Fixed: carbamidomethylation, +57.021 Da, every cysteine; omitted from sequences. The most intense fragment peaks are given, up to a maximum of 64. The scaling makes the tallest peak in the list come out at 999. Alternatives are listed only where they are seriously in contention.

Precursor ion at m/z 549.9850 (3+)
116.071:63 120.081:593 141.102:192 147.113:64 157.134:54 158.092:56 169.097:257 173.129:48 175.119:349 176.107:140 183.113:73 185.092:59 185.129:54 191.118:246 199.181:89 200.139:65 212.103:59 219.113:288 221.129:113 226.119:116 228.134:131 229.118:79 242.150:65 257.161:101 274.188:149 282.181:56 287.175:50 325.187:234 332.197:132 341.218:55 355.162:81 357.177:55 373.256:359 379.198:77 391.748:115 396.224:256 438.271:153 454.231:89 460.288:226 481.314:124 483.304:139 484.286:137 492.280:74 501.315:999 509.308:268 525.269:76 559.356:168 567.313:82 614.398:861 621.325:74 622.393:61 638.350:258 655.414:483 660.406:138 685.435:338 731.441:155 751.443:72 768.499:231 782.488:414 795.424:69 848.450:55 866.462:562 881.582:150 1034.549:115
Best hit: APLNLEIDPAIQVVR 0.99
Monoisotopic mass: 1646.9356 Da; Precursor error: -1.4 ppm; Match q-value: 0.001; Protein match: Keratin 5 (krt5, A0A8C4GPA9); Organism: Dicentrarchus labrax; Peptide ends: one end was not made by the enzyme
Peak annotations:
141.102: a2+
157.134: internal AI-CO
158.092: y1-NH3+
169.097: b2+
175.119: y1+
185.129: internal AI
200.139: internal LN-CO
228.134: internal LN
229.118: internal ID
242.150: internal IQ
257.161: y2-NH3+
274.188: y2+
282.181: b3+
325.187: internal PLN
341.218: internal LNL
357.177: internal NLE
373.256: y3+
379.198: b4-NH3+
391.748: y7++
396.224: b4+
438.271: internal PLNL
481.314: a5+
483.304: y4-H2O+
484.286: y4-NH3+
492.280: b5-NH3+
501.315: y4+
509.308: b5+
567.313: internal PLNLE
614.398: y5+
621.325: b6-NH3+
638.350: b6+
685.435: y6+
782.488: y7+
848.450: b8-H2O+
866.462: b8+
1034.549: b10+

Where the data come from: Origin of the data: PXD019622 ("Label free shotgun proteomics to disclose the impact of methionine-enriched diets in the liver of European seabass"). The sample originates from Dicentrarchus labrax. The sample: material: liver; time: 85 days of feeding. Proteins were cut into peptides with trypsin. MS used: Q Exactive.